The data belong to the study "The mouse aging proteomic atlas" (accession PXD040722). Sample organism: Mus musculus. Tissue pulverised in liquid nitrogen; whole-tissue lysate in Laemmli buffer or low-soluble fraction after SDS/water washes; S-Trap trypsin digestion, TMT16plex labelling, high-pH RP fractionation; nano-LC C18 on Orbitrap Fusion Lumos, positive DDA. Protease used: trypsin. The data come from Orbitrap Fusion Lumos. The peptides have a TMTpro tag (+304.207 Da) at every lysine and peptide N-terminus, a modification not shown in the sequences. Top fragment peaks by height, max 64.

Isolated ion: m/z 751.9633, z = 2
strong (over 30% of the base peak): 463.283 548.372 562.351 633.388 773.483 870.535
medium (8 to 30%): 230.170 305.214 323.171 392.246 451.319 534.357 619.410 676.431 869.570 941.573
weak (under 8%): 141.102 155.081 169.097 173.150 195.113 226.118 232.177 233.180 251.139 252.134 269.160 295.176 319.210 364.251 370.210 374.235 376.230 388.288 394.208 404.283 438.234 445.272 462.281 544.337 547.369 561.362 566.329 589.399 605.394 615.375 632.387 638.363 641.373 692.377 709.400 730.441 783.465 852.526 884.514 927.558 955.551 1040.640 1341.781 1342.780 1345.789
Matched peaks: y1+ 451.319 | y2+ 548.372 | y3+ 619.410 | y4+ 676.431 | y5+ 773.483 | y6+ 870.535 | y7+ 941.573 | y8+ 1040.640 | b1+ 392.246 | b2+ 463.283 | b3+ 562.351 | b4+ 633.388 | b5+ 730.441 | b7+ 884.514 | b8+ 955.551 | b2-H2O+ 445.272 | b3-H2O+ 544.337 | b4-H2O+ 615.375 | a1+ 364.251 | a3+ 534.357 | a4+ 605.394 | a8+ 927.558 | AP-CO internal 141.102 | PG internal 155.081 | AP internal 169.097 | PP internal 195.113 | PGA internal 226.118 | PPG internal 252.134 | APPG internal 323.171 | intact tag 305.214
Candidate: SAVAPPGAPK, 99%
Monoisotopic mass: 1501.9114 Da; Intensity explained: 87%; Cleavages seen: 9 of 9; From protein: Eukaryotic peptide chain release factor GTP-binding subunit ERF3A (Gspt1, Q8R050); Residues: 199-208; Species: Mus musculus; Stretches of unproven order: none